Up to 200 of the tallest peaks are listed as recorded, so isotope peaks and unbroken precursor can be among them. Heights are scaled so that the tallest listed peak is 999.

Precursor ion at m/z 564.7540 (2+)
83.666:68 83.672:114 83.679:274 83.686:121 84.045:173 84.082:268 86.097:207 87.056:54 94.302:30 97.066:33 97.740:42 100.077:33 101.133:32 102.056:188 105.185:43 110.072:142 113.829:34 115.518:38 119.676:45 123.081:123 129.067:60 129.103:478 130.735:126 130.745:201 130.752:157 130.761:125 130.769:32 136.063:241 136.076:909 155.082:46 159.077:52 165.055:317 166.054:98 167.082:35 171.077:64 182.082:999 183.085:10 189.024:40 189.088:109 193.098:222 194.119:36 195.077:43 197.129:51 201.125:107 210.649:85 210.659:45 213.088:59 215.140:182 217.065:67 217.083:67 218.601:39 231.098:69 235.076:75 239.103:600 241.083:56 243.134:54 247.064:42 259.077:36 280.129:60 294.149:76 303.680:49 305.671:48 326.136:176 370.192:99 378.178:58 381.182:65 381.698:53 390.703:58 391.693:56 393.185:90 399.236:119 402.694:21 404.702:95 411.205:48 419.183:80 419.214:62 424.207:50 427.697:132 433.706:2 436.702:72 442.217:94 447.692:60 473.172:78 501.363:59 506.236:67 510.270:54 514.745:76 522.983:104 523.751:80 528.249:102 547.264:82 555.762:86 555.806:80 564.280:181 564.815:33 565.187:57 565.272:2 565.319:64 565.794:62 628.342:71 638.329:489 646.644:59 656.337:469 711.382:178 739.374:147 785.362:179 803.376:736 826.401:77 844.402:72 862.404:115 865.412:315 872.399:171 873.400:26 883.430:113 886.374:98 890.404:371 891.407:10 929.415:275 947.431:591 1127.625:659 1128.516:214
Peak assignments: 182.082 y_1, 136.076 immonium Y, 803.376 b_6, 239.103 y_2, 947.431 b_8, 638.329 b_5-H2O, 656.337 b_5, 890.404 b_7, 929.415 b_8-H2O, 86.097 immonium L/I, 102.056 a_1, 215.140 a_2, 785.362 b_6-H2O, 326.136 y_3, 84.045 immonium E-H2O, 872.399 b_7-H2O, 739.374 b_6-CH4SO, 399.236 b_3, 883.430 b_8-CH4SO, 886.374 y_7, 393.185 b_6-H2O++, 473.172 y_4, 235.076 internal-M(ox)S, 436.702 b_7-H2O++, 628.342 a_5, 217.065 internal-M(ox)S-H2O, 243.134 b_2, 510.270 b_4-H2O, 873.400 b_7-H2O isotope, 891.407 b_7 isotope, 183.085 y_1 isotope
Suggested sequence: ELREQM(ox)SGY, 99%
Modifications: oxidation on M6 | Chemical formula: C46H73N13O18S | Calculated mass: 1127.4917 Da | Error: +1.5 ppm | Matched intensity: 47% | Cleavages seen: 6 of 8 | Neutral mass: 1127.493 Da | Residues whose order the peaks leave open: E1-L2, E4-Q5

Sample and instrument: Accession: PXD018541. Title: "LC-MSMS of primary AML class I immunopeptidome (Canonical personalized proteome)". Sampled organism(s): Homo sapiens. Recorded for this sample: material: xenograft tumor from NSG mouse; clinical group: acute myeloid leukemia; extract: MHC class I peptides. Protease digestion: not performed. Measured on Q Exactive HF.